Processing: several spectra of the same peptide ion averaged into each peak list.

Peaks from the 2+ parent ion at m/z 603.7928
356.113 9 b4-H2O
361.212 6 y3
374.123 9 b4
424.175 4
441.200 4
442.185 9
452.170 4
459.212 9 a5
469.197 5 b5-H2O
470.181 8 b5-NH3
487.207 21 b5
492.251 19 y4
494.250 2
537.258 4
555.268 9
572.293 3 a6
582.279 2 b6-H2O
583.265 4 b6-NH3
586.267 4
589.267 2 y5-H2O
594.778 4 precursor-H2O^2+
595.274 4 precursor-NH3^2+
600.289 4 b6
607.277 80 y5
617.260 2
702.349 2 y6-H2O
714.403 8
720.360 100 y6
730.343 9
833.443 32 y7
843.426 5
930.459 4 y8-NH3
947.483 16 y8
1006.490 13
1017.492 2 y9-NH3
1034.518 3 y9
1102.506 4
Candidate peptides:
  DGSNLIDMSVR [99%]
Theoretical neutral mass: 1205.5710 Da
Bonds covered: 7 of 10
Stretches of unproven order: D1-G2, S9-R11

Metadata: Derived from Zea mays. Fragmentation technique: CID.